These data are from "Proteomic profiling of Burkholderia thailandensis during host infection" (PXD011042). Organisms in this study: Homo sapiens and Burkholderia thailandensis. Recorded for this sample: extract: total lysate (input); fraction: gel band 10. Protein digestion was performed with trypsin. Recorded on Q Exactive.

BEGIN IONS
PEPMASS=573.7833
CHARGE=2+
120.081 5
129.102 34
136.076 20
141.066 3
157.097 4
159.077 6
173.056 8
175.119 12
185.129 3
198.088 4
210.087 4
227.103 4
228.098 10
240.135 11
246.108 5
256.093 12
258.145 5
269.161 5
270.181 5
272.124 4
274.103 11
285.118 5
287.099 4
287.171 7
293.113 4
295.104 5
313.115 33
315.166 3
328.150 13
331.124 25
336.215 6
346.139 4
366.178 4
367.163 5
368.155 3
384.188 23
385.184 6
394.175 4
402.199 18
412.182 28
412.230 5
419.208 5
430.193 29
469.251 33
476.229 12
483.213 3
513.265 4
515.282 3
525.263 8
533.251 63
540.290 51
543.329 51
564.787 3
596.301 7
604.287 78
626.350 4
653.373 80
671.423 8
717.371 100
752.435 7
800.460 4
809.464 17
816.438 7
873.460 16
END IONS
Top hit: DGTGVIAGGPM(+15.99)R (99%)
Elemental formula: C46H79N15O17S; Explained intensity: 76%; Backbone bonds with an ion: 9 of 11; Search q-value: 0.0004; Taxon: Burkholderia thailandensis
Fragment annotation: int(GV-CO) 129.102; int(GT-H2O) 141.066; int(GV) 157.097; int(GT) 159.077; b2 173.056; y1 175.119; int(IA) 185.129; int(TGV-H2O) 240.135; a3 246.108; b3-H2O 256.093; int(TGV) 258.145; int(GVI) 270.181; b3 274.103; b4-H2O 313.115; int(GTGV) 315.166; b4 331.124; a5 402.199; b5-H2O 412.182; y4-CH4SO 412.230; y3 419.208; b5 430.193; y5-CH4SO 469.251; y4 476.229; b6-H2O 525.263; y5 533.251; y6-CH4SO 540.290; b7-H2O 596.301; y6 604.287; y7-CH4SO 653.373; y7 717.371; y9-CH4SO 809.464; y8 816.438; y9 873.460